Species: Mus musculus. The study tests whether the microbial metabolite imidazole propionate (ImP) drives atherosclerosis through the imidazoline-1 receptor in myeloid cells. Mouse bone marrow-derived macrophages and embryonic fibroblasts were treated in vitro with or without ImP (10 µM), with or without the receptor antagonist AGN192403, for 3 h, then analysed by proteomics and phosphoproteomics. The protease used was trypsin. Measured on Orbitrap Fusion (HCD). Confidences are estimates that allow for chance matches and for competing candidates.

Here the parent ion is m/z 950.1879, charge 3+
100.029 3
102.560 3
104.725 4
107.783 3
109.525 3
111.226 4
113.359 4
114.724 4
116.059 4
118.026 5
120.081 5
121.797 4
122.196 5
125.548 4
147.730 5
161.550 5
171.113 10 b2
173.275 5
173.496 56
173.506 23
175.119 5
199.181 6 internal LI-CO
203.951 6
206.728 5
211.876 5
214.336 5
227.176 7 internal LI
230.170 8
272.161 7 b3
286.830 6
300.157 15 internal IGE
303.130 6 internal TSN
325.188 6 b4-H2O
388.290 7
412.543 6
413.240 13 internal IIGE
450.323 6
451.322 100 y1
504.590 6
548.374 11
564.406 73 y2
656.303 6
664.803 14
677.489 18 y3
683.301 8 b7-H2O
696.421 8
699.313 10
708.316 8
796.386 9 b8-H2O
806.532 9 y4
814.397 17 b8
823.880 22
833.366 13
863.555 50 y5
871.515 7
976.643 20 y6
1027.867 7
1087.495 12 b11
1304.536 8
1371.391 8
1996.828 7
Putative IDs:
- VATAQDDITGDGTTSNVLIIGELLK(tmtpro) 90%
Elemental formula: C117[13C]7H211N29[15N]2O44
Calculated monoisotopic mass: 2847.5402 Da
Precursor error: +0.6 ppm
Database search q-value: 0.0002
Organism: Mus musculus
Order not fixed by the main ion series: V1-A2, A4-I8, T9-D11, G12-I19